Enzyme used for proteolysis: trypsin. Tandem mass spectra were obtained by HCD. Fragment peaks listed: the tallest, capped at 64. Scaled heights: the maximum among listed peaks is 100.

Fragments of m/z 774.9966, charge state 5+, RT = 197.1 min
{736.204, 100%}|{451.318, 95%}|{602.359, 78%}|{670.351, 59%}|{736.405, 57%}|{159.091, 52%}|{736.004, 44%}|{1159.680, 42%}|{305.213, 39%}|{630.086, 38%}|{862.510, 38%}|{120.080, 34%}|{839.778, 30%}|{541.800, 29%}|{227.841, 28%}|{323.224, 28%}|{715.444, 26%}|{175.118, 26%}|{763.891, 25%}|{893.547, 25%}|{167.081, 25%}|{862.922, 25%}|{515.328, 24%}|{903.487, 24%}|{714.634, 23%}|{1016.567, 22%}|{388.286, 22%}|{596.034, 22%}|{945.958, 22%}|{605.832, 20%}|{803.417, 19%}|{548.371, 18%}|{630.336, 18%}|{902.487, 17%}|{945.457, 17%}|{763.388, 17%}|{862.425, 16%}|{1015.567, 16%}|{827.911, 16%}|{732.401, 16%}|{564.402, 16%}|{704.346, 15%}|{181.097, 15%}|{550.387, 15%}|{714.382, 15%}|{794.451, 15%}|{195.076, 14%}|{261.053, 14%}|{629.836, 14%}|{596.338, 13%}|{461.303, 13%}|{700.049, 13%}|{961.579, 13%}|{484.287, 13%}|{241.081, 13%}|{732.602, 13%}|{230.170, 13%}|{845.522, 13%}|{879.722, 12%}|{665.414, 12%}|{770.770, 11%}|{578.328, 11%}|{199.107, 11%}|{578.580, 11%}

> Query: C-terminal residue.
The residue is arginine (R).

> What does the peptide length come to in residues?
Peptide length = 25 residues.

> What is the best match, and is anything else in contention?
[+304.2071]-DK[+304.2071]DDQEWES[+79.9663]PS[+79.9663]PPK[+304.2071]PTVFISGVIAR (confident, 99%)

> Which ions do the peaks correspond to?
| m/z | ion |
|---|---|
| 602.359 | y6 |
| 670.351 | b6^2 |
| 159.091 | imm(W) |
| 1159.680 | y11 |
| 305.213 | whole tag |
| 862.510 | y8 |
| 120.080 | imm(F) |
| 541.800 | b4^2 |
| 715.444 | y7 |
| 175.118 | y1 |
| 763.891 | b7^2 M+1 |
| 893.547 | y14^2 |
| 862.922 | b9-H3PO4^2 M+1 |
| 515.328 | y5 |
| 1016.567 | y16-H2O^2 |
| 596.034 | y14^3 |
| 605.832 | b5^2 |
| 763.388 | b7^2 |
| 862.425 | b9-H3PO4^2 |
| 827.911 | b8^2 |
| 961.579 | y9 |
| 484.287 | b3^2 |